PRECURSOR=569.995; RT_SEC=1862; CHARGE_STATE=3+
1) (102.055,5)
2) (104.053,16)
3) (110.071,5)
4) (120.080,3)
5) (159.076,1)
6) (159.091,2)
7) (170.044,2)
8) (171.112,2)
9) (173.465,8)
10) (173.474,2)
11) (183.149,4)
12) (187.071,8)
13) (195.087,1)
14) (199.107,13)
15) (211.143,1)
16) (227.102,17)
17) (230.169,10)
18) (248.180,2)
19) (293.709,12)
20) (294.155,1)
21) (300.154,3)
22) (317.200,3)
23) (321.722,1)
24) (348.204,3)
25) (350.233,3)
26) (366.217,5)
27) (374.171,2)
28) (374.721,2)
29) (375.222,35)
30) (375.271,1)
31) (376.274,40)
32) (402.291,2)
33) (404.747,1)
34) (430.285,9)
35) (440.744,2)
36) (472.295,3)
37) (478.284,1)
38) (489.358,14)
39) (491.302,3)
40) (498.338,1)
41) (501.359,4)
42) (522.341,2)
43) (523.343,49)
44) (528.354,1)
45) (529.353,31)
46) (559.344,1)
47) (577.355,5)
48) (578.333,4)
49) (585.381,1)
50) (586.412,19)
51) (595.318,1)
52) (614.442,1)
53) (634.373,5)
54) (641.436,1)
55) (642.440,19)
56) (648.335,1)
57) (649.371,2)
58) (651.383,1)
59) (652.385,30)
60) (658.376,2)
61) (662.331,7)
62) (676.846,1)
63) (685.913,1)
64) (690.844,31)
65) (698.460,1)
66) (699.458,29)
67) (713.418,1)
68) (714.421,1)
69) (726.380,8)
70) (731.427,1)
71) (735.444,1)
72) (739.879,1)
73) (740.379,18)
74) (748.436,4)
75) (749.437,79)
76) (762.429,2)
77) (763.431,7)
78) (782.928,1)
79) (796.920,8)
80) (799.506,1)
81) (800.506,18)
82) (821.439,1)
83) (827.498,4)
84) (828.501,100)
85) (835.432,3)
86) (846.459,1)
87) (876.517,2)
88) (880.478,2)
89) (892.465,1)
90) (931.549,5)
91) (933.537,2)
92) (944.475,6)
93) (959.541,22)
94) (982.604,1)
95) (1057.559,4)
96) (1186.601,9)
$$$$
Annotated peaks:
| m/z | ion |
|---|---|
| 376.274 | y1 |
| 523.343 | y2 |
| 652.385 | y3 |
| 749.437 | y4 |
| 375.222 | y4^2+ |
| 880.478 | y5 |
| 440.744 | y5^2+ |
| 317.200 | b1 |
| 430.285 | b2 |
| 529.353 | b3 |
| 642.440 | b4 |
| 699.458 | b5 |
| 828.501 | b6 |
| 959.541 | b7 |
| 634.373 | y3-H2O |
| 731.427 | y4-H2O |
| 366.217 | y4-H2O^2+ |
| 402.291 | a2 |
| 501.359 | a3 |
| 614.442 | a4 |
| 800.506 | a6 |
| 931.549 | a7 |
| 159.076 | internal GE-CO |
| 171.112 | internal LG |
| 187.071 | internal GE |
| 199.107 | internal PE-CO |
| 227.102 | internal PE |
| 300.154 | internal LGE |
| 374.171 | internal PEF |
| 102.055 | Imm-E |
| 104.053 | Imm-M |
| 120.080 | Imm-F |
| 230.169 | intact tag |
Leading candidate: [+229.1629]-SLVLGEMPEFK[+229.1629]
Estimated confidence: 99%
Not ruled out: none
Modified residues: a TMT 6/10/11-plex tag on the N-terminus and a TMT 6/10/11-plex tag on K11
Elemental formula: C73[13C]8H132N14[15N]2O21S
Calculated mass: 1706.9683 Da
Explained intensity: 70%
Source protein: UBX domain-containing protein (CTHT_0069140, G0SH90)
Further peaks fit a co-eluting peptide: [+229.1629]-ELIEDDIEHGVLVPLK[+229.1629] (4+, m/z 570.08): b2 472.295, y2 489.358, b3 585.381, y3 586.412, b4 714.421, b6 944.475, b7 1057.559, b8 1186.601

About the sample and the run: The material is from Thermochaetoides thermophila. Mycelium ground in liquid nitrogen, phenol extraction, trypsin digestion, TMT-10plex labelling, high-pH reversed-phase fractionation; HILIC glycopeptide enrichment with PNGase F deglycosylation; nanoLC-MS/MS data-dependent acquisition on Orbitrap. The sample: strain: CGMCC 3.17990; material: mycelium; medium: CCM medium; time: 3 days growth; temperature: 30, 50 and 55 °C mixed in one TMT set; fraction: 8. Digested with trypsin. The spectra come from Q Exactive Plus, and fragmentation was by HCD.